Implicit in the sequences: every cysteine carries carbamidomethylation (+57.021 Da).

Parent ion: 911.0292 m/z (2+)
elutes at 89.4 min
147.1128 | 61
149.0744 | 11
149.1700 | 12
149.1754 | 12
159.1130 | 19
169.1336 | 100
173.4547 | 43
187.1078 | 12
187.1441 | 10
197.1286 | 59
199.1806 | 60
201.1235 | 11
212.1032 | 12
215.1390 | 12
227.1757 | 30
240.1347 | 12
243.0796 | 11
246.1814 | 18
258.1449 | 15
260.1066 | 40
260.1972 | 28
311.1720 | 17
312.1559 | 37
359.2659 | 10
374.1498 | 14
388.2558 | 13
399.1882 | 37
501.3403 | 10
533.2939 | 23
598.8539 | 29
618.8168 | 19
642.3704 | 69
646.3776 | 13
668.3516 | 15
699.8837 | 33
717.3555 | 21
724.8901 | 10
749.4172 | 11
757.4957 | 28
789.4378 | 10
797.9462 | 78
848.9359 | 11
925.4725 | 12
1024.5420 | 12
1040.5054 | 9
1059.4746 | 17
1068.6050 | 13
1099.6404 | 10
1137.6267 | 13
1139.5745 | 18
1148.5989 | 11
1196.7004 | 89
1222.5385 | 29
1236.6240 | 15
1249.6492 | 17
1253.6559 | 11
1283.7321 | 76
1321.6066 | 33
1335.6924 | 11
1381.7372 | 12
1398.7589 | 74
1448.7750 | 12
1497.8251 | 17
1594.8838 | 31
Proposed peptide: IIPVN[+0.9840]SPNIDRIEVLK
Confidence in the match: very high, 99%
Alternatives: none in contention
Modified residues: deamidation on N5 | Precursor error: +1.7 ppm | Intensity explained: 61% | Measured neutral mass: 1820.044 Da | Stretches of unproven order: N8-D10, R11-E13
Interpreted peaks:
- y(1), 147.1128
- y(2), 260.1972
- y(3), 359.2659
- y(6), 757.4957
- y(9), 1099.6404
- y(10), 1196.7004
- y(10) 2+, 598.8539
- y(11), 1283.7321
- y(11) 2+, 642.3704
- y(12), 1398.7589
- y(12) 2+, 699.8837
- y(13), 1497.8251
- y(13) 2+, 749.4172
- y(14), 1594.8838
- y(14) 2+, 797.9462
- b(2), 227.1757
- y(12)-NH3, 1381.7372
- y(14)-NH3 2+, 789.4378
- a(2), 199.1806
- internal PV-CO, 169.1336
- internal PV, 197.1286
- internal PN, 212.1032
- internal PVN[+0.9840], 312.1559
- internal PVN[+0.9840]S, 399.1882

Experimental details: The analysed material came from Fusobacterium nucleatum subsp. nucleatum ATCC 23726. Experimental condition: strain: ATCC 23726; material: cells; genome: NZ_CP028109.1. Digestion protease: trypsin. These are HCD spectra acquired on Orbitrap Fusion.